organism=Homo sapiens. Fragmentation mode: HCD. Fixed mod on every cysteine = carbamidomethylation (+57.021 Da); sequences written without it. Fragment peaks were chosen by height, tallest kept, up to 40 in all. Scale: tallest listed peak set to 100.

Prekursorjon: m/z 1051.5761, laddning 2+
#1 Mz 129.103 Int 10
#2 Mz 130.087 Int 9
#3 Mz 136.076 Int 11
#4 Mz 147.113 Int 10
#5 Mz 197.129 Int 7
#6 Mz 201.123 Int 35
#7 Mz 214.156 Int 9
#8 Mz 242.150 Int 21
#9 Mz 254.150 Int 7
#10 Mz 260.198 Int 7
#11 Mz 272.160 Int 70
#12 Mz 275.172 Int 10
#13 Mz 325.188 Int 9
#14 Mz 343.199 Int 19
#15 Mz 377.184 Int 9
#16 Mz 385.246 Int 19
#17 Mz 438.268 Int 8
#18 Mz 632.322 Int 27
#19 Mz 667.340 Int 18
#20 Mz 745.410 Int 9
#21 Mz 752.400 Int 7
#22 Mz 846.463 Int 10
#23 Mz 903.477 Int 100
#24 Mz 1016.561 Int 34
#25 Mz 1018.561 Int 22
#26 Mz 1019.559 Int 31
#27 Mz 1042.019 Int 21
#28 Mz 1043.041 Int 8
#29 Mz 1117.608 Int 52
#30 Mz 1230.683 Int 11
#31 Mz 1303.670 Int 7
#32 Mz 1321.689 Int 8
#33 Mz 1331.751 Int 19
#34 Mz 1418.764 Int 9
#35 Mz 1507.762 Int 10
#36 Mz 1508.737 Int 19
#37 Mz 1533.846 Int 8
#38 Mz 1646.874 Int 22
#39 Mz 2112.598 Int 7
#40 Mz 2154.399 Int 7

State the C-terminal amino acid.
Lysine, symbol K.

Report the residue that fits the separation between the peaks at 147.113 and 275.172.
The observed gap, 128.059, agrees with the residue mass of glutamine (Q), 128.059.

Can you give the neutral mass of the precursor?
Evaluating 2 × (m/z − 1.00728) gives 2101.138 Da.

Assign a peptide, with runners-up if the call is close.
SLALANNSTLTIGTIDEIQK
How sure: 99%

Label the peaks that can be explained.
147.113 [y1], 275.172 [y2], 632.322 [y5], 745.410 [y6], 846.463 [y7], 903.477 [y8], 1016.561 [y9], 1117.608 [y10], 1230.683 [y11], 1331.751 [y12], 1418.764 [y13], 1646.874 [y15], 201.123 [b2], 272.160 [b3], 385.246 [b4], 129.103 [y1-18], 130.087 [y1-17], 254.150 [b3-18], 438.268 [b5-18], 667.340 [b7-17], 1043.041 [parent-17^2+], 214.156 [internal-IQ-28], 242.150 [internal-IQ]

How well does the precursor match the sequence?
Against the calculated m/z of 1051.5706, the error is +5.2 ppm.

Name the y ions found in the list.
y1, y2, y5, y6, y7, y8, y9, y10, y11, y12, y13 and y15.

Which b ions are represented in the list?
b2, b3 and b4.